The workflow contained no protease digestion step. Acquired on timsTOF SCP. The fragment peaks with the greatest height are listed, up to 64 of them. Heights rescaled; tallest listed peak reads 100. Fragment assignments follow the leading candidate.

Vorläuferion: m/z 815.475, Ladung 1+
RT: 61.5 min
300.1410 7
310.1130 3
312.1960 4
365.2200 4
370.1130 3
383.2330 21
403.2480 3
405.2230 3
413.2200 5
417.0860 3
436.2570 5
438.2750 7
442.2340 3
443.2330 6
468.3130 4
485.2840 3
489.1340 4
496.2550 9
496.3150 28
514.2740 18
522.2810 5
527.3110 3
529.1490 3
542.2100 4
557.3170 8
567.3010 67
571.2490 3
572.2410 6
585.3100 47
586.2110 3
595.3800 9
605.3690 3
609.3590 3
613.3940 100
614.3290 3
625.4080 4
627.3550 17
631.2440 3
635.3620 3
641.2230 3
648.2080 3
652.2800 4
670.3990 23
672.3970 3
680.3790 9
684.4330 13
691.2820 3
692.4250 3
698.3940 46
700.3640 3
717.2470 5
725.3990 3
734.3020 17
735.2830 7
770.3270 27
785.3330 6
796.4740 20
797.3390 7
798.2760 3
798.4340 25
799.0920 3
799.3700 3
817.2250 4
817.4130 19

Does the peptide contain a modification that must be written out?
None to report.

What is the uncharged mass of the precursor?
814.468 Da. Working: subtract the proton mass 1.00728 from the m/z, then multiply by 1.

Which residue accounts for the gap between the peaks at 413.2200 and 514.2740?
gap=101.0540; residue=threonine (T); residue mass=101.0477

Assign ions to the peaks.
y6 613.39
y7 684.43
b3 300.14
b4 413.22
b5 514.27
b6 585.31
b7 698.39
y6-H2O 595.38
b5-H2O 496.26
b6-H2O 567.30
b7-H2O 680.38
a6 557.32
a7 670.40
parent-NH3 798.43
internal-PLT 312.20
internal-APLT 383.23
internal-PLTAL 496.32

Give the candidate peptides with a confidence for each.
- MAPLTALV: 0.99

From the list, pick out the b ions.
b3, b4, b5, b6 and b7.

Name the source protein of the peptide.
DNA-dependent protein kinase catalytic subunit (PRKDC, P78527), residues 2094 to 2101.

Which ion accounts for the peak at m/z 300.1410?
The identity of the m/z 300.1410 peak is b3: the first 3 residues (MAP), charge 1+.

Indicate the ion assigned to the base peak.
The signal at m/z 613.3940 corresponds to y6, namely the last 6 residues (PLTALV), charge 1+.